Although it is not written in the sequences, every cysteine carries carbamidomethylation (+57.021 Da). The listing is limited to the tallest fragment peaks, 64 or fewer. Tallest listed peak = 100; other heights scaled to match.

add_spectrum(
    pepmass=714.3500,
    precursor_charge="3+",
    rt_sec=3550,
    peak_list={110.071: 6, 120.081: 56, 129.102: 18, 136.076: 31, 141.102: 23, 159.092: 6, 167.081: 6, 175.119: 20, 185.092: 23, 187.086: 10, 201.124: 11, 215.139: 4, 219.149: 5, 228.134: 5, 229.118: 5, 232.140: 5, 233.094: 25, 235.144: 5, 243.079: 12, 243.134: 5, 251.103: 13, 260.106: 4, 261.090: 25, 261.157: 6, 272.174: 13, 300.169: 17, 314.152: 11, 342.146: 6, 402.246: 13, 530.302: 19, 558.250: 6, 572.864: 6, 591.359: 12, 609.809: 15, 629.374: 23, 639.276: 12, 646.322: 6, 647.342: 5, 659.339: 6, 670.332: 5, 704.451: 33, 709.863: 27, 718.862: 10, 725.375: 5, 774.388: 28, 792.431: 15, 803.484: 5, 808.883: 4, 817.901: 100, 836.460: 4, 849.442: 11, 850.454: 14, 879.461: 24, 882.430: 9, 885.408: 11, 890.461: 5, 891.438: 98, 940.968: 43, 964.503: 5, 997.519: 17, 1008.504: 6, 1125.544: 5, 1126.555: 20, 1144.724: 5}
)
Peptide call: QMVFSETVITSVGDEEGRR at M+1 (confidence 90%)
Share of listed intensity explained: 45%
Bond coverage: 9 of 18
Source protein: Dickkopf-related protein 3 (DKK3, Q9UBP4)
Order taken from the database: Q1-M2, I9-D14, E15-R18
Peak assignments: 120.081 is immonium F | 175.119 is y1 | 201.124 is int(TV) | 215.139 is int(IT) | 243.079 is b2-17 | 260.106 is b2 | 342.146 is b3-17 | 609.809 is y11^2 | 646.322 is y5 | 659.339 is y12^2 | 709.863 is y13^2 | 774.388 is y14^2 | 808.883 is y15-18^2 | 817.901 is y15^2 | 882.430 is y16-18^2 | 891.438 is y16^2 | 940.968 is y17^2

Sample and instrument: Species sampled: Homo sapiens. The fragmentation method was HCD.